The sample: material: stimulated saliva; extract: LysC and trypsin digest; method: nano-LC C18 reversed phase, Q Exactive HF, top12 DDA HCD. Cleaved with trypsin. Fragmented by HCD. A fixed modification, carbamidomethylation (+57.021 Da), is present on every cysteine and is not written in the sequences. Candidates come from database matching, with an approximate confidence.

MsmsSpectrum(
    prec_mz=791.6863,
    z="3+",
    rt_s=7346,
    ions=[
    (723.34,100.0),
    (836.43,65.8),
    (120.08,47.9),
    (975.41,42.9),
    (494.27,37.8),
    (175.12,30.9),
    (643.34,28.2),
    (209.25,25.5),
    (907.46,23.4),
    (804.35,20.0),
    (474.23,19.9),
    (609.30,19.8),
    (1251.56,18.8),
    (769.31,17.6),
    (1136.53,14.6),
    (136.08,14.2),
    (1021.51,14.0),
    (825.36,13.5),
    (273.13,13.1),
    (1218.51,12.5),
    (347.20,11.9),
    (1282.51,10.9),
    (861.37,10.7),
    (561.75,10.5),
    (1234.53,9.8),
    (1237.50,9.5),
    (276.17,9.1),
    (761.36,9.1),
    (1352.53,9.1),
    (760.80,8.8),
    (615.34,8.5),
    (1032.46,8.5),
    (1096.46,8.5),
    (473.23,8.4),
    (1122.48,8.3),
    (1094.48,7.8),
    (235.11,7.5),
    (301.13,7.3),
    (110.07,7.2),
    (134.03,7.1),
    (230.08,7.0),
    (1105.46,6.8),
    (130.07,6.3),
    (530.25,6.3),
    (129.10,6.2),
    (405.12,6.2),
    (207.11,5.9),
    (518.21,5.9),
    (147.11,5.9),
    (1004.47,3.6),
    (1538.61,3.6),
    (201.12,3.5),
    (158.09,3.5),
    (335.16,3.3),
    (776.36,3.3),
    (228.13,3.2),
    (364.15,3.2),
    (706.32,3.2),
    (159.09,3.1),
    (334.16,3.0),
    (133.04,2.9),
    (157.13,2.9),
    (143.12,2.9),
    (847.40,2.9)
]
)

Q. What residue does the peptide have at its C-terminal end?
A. Arginine [R].

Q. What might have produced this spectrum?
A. GRVCGLCGN(+0.98)FDDNAINDFATR [0.99]

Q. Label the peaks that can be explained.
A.
175.12: y1
276.17: y2
347.20: y3
494.27: y4
609.30: y5
723.34: y6
836.43: y7
907.46: y8
1021.51: y9
1136.53: y10
1251.56: y11
473.23: b4
530.25: b5
643.34: b6
975.41: b9
1122.48: b10
561.75: b10(2+)
1237.50: b11
1352.53: b12
769.31: b14(2+)
158.09: y1-17
706.32: y6-17
1004.47: y9-17
1234.53: y11-17
1105.46: b10-17
760.80: b14-17(2+)
615.34: a6
1094.48: a10
228.13: internal-IN
230.08: internal-DN
120.08: imm(F)
133.04: imm(C(cam))